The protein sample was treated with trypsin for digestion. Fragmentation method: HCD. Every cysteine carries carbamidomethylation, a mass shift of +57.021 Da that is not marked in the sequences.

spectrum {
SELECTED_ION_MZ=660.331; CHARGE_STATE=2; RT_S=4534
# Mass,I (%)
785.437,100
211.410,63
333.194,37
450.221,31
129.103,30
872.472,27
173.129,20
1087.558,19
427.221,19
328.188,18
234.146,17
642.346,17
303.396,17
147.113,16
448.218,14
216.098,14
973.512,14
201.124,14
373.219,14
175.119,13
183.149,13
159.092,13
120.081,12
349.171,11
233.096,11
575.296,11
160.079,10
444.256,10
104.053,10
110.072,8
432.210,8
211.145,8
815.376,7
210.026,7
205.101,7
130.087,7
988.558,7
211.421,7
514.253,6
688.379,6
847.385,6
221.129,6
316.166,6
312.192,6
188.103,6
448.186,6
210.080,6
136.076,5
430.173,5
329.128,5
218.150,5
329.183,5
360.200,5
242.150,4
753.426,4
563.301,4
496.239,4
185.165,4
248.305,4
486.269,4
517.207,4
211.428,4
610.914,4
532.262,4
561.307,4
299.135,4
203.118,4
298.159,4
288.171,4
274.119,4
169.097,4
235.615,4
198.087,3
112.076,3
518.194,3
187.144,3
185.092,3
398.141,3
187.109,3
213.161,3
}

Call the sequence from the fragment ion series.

The uncharged mass of the precursor at m/z 660.331 (2+) is 1318.647 Da.

From the C-terminus, the y series, with water plus one proton (19.018) as its origin:
y1 175.119: +156.101 = R
y3 373.219: +198.100 = a gap that could be P + T
y4 444.256: +71.037 = A
y5 575.296: +131.040 = M
y6 688.379: +113.083 = L/I
y7 785.437: +97.058 = P
y8 872.472: +87.035 = S
y9 973.512: +101.040 = T
y10 1087.558: +114.046 = N
Delta mass, final y ion to intact peptide (MH+): 232.10 = a gap that could be M + T

b ions, from the N-terminus, starting at a proton (1.007):
b2 233.096: +232.089 = a gap that could be M + T
b4 448.186: +215.090 = a gap that could be N + T, or Q + S

Together the steps give {232.089}NTSPLMA{198.100}R, with each open stretch written as its mass. Each L may be isoleucine.

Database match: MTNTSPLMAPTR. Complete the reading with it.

MT weighs 232.088, for the gap of 232.089.
PT weighs 198.100, for the gap of 198.100.
Total: 1318.637 Da calculated, 1318.647 Da from the precursor.

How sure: secure, 99%
Peak annotations: 175.119 (y1) | 373.219 (y3) | 444.256 (y4) | 575.296 (y5) | 688.379 (y6) | 785.437 (y7) | 872.472 (y8) | 973.512 (y9) | 1087.558 (y10) | 233.096 (b2) | 448.186 (b4) | 329.128 (b3-H2O) | 430.173 (b4-H2O) | 517.207 (b5-H2O) | 518.194 (b5-NH3) | 205.101 (a2) | 316.166 (int. LMA) | 104.053 (immonium M)